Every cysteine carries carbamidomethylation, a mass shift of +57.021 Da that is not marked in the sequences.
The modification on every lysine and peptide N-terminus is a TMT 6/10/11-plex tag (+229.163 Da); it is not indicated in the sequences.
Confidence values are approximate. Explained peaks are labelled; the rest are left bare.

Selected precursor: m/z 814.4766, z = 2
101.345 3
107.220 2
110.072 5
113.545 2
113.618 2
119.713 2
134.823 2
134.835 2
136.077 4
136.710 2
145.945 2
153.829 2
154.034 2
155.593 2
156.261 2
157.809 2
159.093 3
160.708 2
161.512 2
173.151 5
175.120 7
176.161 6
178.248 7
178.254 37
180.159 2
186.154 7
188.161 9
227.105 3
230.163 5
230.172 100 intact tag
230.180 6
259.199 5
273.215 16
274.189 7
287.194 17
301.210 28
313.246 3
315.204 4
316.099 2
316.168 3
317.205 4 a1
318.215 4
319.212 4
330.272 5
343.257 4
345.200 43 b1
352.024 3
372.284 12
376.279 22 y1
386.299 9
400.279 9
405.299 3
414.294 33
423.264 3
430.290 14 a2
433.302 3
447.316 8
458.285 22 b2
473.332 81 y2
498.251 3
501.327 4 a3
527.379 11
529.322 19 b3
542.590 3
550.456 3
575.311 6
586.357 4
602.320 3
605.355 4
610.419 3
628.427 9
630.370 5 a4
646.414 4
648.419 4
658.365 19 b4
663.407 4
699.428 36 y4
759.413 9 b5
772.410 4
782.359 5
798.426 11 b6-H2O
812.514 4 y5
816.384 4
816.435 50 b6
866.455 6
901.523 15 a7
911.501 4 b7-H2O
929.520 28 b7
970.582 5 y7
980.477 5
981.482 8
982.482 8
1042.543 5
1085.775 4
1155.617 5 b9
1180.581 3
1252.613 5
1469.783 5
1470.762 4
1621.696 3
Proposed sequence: DLAETGIPEPK (prob. 99%)
Theoretical neutral mass: 1626.9234 Da
Mass error: +9.3 ppm
Backbone bonds with an ion: 9 of 10
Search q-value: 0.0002
From protein: endopeptidase La (Dhaf_4930, B8G0I8)
Organism: Desulfitobacterium hafniense

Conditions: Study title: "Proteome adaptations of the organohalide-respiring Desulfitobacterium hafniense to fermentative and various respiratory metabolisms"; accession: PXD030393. The sample derives from Desulfitobacterium hafniense DCB-2. The sample: strain: DCB-2; material: cells; extract: OFF-Gel peptide fraction; fraction: 01. Digestion of the proteins employed trypsin. Instrument used: Orbitrap Fusion Lumos. Fragmentation used: HCD.